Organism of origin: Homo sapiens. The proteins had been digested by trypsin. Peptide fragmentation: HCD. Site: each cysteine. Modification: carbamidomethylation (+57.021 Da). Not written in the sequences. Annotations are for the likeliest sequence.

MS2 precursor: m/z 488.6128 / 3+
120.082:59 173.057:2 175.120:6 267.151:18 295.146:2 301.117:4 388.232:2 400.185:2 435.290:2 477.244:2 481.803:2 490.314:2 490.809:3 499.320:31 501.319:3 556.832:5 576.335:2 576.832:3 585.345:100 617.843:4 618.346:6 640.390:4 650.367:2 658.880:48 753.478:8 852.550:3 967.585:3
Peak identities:
175.120,y1
388.232,y3
501.319,y4
435.290,y7++
499.320,y8++
556.832,y9++
585.345,y10++
658.880,y11++
295.146,b2
640.390,y5-NH3
753.478,y6-NH3
852.550,y7-NH3
490.809,y8-NH3++
576.335,y10-H2O++
576.832,y10-NH3++
650.367,y11-NH3++
267.151,a2
173.057,GD internal
301.117,GDQ internal
400.185,GDQV internal
120.082,F immonium
Putative peptide: FFGDQVLRINVR
Est. probability: 0.99
Modifications: none
Calculated mass: 1462.8045 Da
Error: +8.2 ppm
Cleavages seen: 8 of 11
Species: Homo sapiens
Measured neutral mass: 1462.817 Da
Order not fixed by the main ion series: V6-R8, N10-V11